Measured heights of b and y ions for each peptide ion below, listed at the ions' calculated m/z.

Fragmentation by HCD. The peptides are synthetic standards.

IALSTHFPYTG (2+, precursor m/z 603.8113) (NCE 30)
177.087/58 y2
185.128/100 b2
298.213/6 b3
340.150/4 y3
385.245/3 b4
385.713/6 b7++
434.240/21 b8++
437.203/16 y4
584.271/15 y5
623.351/10 b6
721.330/6 y6
770.420/32 b7
822.378/6 y7
867.472/3 b8
909.410/19 y8
1022.494/31 y9
1030.536/23 b9
1093.531/20 y10

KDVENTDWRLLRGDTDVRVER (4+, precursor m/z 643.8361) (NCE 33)
175.119/15 y1
244.129/2 b2
304.162/2 y2
329.703/100 y5++
403.230/2 y3
437.741/4 y7++
590.996/8 y14+++
629.338/2 y15+++
777.072/2 y19+++
802.358/3 b7
815.414/3 y20+++
849.932/2 b14++
957.969/17 b16++

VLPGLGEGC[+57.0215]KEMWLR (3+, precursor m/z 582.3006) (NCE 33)
175.119/12 y1
213.160/18 b2
288.203/6 y2
431.734/3 y6++
474.282/10 y3
511.749/2 y7++
540.260/11 y8++
604.781/4 y9++
605.323/18 y4
633.292/34 y10++
689.834/23 y11++
718.345/67 y12++
734.365/18 y5
766.871/100 y13++
862.460/7 y6
1022.491/3 y7
1079.512/12 y8
1208.555/3 y9
1265.577/9 y10
1435.682/2 y12

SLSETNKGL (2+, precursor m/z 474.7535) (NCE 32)
132.102/7 y1
189.123/7 y2
201.123/65 b2
288.155/9 b3
317.218/33 y3
374.695/2 y7++
431.261/18 y4
532.309/42 y5
661.352/14 y6
748.384/100 y7
817.405/4 b8

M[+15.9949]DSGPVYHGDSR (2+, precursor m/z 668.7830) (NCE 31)
262.151/100 y2
263.070/38 b2
350.102/9 b3
367.664/6 y6++
407.123/7 b4
434.199/27 y4
465.725/22 y8++
494.236/14 y9++
537.752/32 y10++
571.258/53 y5
603.244/8 b6
734.322/60 y6
833.390/7 y7
903.367/8 b8
930.443/33 y8
987.464/35 y9
1074.496/18 y10
1075.415/19 b10
1189.523/7 y11

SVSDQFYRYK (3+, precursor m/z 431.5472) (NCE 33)
147.113/28 y1
187.108/31 b2
274.140/1 b3
310.176/18 y2
315.174/4 y4++
388.708/6 y5++
452.737/13 y6++
466.277/29 y3
510.251/17 y7++
553.767/37 y8++
629.341/84 y4
776.409/100 y5
904.468/35 y6
1019.495/6 y7
1106.526/4 y8

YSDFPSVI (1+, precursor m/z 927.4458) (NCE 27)
231.170/10 y2
251.103/4 b2
318.202/3 y3
366.130/28 b3
415.255/100 y4
513.198/12 b4
562.324/11 y5
610.251/6 b5
697.283/4 b6
796.351/11 b7

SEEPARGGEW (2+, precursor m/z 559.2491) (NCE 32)
205.097/14 y1
217.082/57 b2
346.124/7 b3
386.690/20 y7++
604.284/4 y5
670.315/2 b6
675.321/5 y6
772.374/100 y7
784.358/2 b8
901.416/31 y8
913.401/12 b9

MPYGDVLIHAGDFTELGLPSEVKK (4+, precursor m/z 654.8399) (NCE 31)
147.113/7 y1
229.101/3 b2
275.208/9 y2
344.205/40 y6++
374.276/6 y3
392.164/7 b3
400.747/3 y7++
429.258/2 y8++
449.185/2 b4
485.800/4 y9++
503.319/2 y4
513.758/2 b9++
549.276/3 b10++
564.212/3 b5
590.351/10 y5
635.300/11 b12++
663.281/3 b6
687.404/100 y6
708.834/8 b13++
759.358/12 b14++
776.365/3 b7
795.922/2 y15++
800.488/5 y7
823.880/30 b15++
829.104/3 y23+++
857.509/30 y8
864.452/3 y16++
880.422/2 b16++
889.449/2 b8
908.932/7 b17++
970.593/6 y9
1026.508/2 b9
1097.545/2 b10
1099.636/2 y10
1113.094/2 y21++
1154.566/1 b11
1269.593/1 b12

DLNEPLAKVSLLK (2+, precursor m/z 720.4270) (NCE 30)
147.113/26 y1
229.118/35 b2
260.197/18 y2
343.161/46 b3
373.281/4 y3
460.313/13 y4
472.204/24 b4
484.829/47 y9++
534.290/1 b10++
549.350/6 y10++
559.381/12 y5
569.257/2 b5
606.372/30 y11++
647.374/1 b12++
662.914/12 y12++
682.341/2 b6
687.476/10 y6
753.378/5 b7
758.513/13 y7
871.598/7 y8
968.650/100 y9
980.541/4 b9
1067.573/4 b10
1097.693/12 y10
1180.657/5 b11
1211.736/9 y11
1293.741/2 b12

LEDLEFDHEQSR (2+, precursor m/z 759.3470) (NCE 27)
175.119/8 y1
243.134/37 b2
262.151/12 y2
358.161/100 b3
386.173/2 y6++
390.210/23 y3
459.707/11 y7++
471.245/18 b4
519.252/27 y4
524.228/16 y8++
580.770/64 y9++
600.288/18 b5
638.284/96 y10++
656.311/62 y5
702.805/43 y11++
747.356/5 b6
771.338/57 y6
862.383/6 b7
918.406/84 y7
999.442/7 b8
1047.449/55 y8
1128.484/8 b9
1160.533/12 y9
1256.543/4 b10
1275.560/28 y10
1343.575/3 b11
1404.603/3 y11

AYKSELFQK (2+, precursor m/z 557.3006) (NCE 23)
147.113/15 y1
235.108/15 b2
275.171/9 y2
363.203/7 b3
420.219/2 b7++
422.240/10 y3
440.250/96 y7++
450.235/6 b4
484.248/2 b8++
521.782/35 y8++
535.324/10 y4
579.277/7 b5
664.366/14 y5
692.361/10 b6
751.398/100 y6
839.430/13 b7
879.493/62 y7
967.488/13 b8
1042.557/2 y8

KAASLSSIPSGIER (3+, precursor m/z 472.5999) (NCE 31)
175.119/6 y1
271.176/2 b3
304.162/1 y2
329.680/45 y6++
358.208/4 b4
417.246/1 y3
471.293/5 b5
473.254/4 y9++
474.267/14 y4
558.325/5 b6
561.299/39 y5
645.357/30 b7
658.352/100 y6
758.441/9 b8